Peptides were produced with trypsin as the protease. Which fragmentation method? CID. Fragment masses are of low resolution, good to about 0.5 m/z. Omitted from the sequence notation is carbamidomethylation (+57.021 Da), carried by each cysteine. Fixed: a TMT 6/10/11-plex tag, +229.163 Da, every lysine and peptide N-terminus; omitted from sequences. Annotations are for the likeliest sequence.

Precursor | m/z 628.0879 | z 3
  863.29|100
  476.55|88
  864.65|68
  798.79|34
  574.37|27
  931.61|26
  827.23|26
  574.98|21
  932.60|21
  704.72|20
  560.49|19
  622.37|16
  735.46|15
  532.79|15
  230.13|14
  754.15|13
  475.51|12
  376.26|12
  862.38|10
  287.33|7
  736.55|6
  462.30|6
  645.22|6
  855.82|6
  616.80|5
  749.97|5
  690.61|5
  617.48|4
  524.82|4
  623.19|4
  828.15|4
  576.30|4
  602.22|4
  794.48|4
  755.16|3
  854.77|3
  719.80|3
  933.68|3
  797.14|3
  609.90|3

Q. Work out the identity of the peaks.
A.
| m/z | ion |
|---|---|
| 376.26 | y1 |
| 475.51 | y2 |
| 622.37 | y3 |
| 735.46 | y4 |
| 931.61 | y6 |
| 645.22 | y7^2 |
| 749.97 | y9^2 |
| 798.79 | y10^2 |
| 532.79 | y10^3 |
| 287.33 | b1 |
| 476.55 | b5^2 |
| 524.82 | b6^2 |
| 574.37 | b7^2 |
| 704.72 | b9^2 |
| 754.15 | b10^2 |
| 576.30 | b4-H2O |
| 623.19 | y3 M+1 |
| 736.55 | y4 M+1 |

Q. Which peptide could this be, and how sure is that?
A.
  GPPLKPVLFVK: confident

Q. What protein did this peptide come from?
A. Ubiquitin-like modifier-activating enzyme 7 (Uba7, Q9DBK7, Mus musculus), residues 765 to 775 (not unique: other genes encoding it, 1).

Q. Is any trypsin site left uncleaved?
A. No missed sites.

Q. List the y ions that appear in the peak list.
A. y1, y2, y3, y4, y6, y7, y9 and y10.

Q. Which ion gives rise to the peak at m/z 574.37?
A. You are looking at b7^2 at m/z 574.37, which corresponds to the first 7 residues (GPPLKPV), charge 2+.